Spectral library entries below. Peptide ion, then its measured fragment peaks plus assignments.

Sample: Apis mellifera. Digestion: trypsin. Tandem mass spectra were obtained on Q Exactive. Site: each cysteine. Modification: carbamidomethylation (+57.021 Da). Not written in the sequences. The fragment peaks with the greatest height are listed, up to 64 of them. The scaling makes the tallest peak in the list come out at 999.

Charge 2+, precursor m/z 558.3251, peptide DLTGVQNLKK
110.072(148)
115.087(46)
127.087(112)
129.066(115)
129.102(720) "y1-H2O"
130.087(237) "y1-NH3"
136.076(188)
141.102(111)
147.113(294) "y1"
157.097(49)
159.077(121)
169.097(109)
175.119(999)
183.113(133)
183.150(48)
185.166(47)
187.072(98)
197.129(130)
200.139(87)
200.781(121)
200.803(232)
201.123(936) "a2"
212.104(46)
213.088(51)
214.155(57)
216.097(49)
224.138(48)
226.120(49)
228.135(126)
229.118(282) "b2"
240.134(135) "TGV-H2O internal"
243.110(57)
244.093(102)
249.160(45)
258.145(62) "TGV internal"
273.119(177)
312.156(44) "b3-H2O"
315.178(162)
369.176(48) "b4-H2O"
386.203(226) "TGVQ internal"
387.193(43) "b4"
453.197(61)
502.334(46) "y4"
541.316(47)
542.293(175)
549.798(41)
550.283(49)
556.344(78)
612.384(43)
627.386(127)
630.397(69) "y5"
642.339(66)
728.359(77) "b7"
729.466(53) "y6"
762.319(59)
786.485(361) "y7"
872.455(69)
886.430(58)
887.531(476) "y8"
905.439(62)
911.462(75)
912.439(54)
962.466(257)
1002.482(74)
Certainty: 0.99